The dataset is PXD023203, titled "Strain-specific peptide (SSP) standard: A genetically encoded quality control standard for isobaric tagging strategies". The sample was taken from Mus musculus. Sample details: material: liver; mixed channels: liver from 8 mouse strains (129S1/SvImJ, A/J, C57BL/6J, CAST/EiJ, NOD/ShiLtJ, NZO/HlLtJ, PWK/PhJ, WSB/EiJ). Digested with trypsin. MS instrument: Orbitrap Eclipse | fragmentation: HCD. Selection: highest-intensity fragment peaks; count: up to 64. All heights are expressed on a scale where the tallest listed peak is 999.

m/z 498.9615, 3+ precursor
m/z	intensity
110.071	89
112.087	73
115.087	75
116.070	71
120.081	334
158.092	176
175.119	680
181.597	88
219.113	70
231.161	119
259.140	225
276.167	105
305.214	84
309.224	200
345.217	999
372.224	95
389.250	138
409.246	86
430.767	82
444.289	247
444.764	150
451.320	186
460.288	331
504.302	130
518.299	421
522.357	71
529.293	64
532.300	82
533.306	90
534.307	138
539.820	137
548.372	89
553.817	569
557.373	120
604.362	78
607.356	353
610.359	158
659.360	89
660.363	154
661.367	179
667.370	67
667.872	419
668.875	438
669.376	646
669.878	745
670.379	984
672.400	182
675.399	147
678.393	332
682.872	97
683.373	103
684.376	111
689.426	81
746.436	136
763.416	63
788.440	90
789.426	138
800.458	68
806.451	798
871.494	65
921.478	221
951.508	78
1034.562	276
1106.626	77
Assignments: b3++ (345.217) | y7 (806.451) | y1 (175.119) | b7++ (553.817) | b6++ (518.299) | y5 (607.356) | imm. F (120.081) | y6 (678.393) | y4 (460.288) | y9 (1034.562) | y2-NH3 (259.140) | y8 (921.478) | b3-NH3 (672.400) | y6-NH3 (661.367) | y1-NH3 (158.092) | b8++ (610.359) | b5++ (444.764) | y7-NH3 (789.426) | y3 (389.250) | b2-NH3 (557.373) | b1++ (231.161) | y2 (276.167) | y3-NH3 (372.224) | y7-H2O (788.440) | b4++ (409.246) | cleaved tag (305.214) | b3 (689.426) | b7 (1106.626) | imm. R-NH3 (112.087) | internal AF (219.113) | b4-NH3 (800.458) | b5-NH3 (871.494)
Top hit: (tmtpro)-RIDQAFALTR
Match probability: 0.99
PTMs: a TMTpro tag on the N-terminus
Formula: C60[13C]7H112N18[15N]2O18
Theoretical neutral mass: 1493.8639 Da
Share of listed intensity explained: 56%
Bond coverage: 9 of 9
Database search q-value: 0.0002